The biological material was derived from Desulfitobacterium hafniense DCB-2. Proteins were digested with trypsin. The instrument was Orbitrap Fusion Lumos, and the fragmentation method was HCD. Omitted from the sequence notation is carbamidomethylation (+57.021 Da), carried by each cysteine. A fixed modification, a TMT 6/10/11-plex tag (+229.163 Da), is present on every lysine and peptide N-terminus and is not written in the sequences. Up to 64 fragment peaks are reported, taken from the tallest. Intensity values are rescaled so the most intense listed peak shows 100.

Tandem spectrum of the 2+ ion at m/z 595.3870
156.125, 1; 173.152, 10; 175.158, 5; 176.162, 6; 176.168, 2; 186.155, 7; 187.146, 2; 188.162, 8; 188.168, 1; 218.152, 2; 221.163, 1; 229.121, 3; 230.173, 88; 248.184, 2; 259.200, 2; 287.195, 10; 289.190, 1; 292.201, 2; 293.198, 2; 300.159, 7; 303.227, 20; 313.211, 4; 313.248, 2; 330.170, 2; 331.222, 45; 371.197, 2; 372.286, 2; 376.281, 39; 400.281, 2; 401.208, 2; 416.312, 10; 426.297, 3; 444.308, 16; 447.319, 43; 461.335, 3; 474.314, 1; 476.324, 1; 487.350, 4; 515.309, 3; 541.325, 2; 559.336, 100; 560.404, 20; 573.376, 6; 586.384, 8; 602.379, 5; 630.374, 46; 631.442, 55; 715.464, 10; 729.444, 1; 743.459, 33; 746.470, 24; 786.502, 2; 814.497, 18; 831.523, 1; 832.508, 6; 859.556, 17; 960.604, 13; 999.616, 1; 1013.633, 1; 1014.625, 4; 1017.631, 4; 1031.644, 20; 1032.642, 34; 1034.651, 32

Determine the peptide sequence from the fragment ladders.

Taking the precursor at m/z 595.3870 with its charge of 2+, we get a neutral mass of 1188.759 Da.

The y ladder begins at 19.018 (water plus a proton) and is read from the C-terminus:
y1 376.281: +357.263 = K(+229.16)
y2 447.319: +71.038 = A
y3 560.404: +113.085 = L/I
y4 631.442: +71.038 = A
y5 746.470: +115.028 = D
y6 859.556: +113.086 = L/I
MH+ minus the last y ion: 330.21 = T with the terminal +229.16

Starting from a proton (1.007), the b series reads from the N-terminus:
b1 331.222: +330.215 = T with the terminal +229.16
b2 444.308: +113.086 = L/I
b3 559.336: +115.028 = D
b4 630.374: +71.038 = A
b5 743.459: +113.085 = L/I
b6 814.497: +71.038 = A
From the final b ion to the whole peptide (MH+ minus water): 357.26 = K(+229.16)

So the match is TIDALAK, and its mass works out to 1188.748 Da. The steps do not tell L from I, so the letters chosen there are not shown by the ladders.

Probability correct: 99%
Assigned peaks:
559.336	b3
230.173	tag ion
631.442	y4
630.374	b4
331.222	b1
447.319	y2
376.281	y1
743.459	b5
746.470	y5
560.404	y3
303.227	a1
814.497	b6
859.556	y6
444.308	b2
416.312	a2
715.464	a5
586.384	p-H2O++
300.159	IDA internal
602.379	a4
229.121	ID internal
426.297	b2-H2O
541.325	b3-H2O
786.502	a6
371.197	DALA internal
729.444	y5-NH3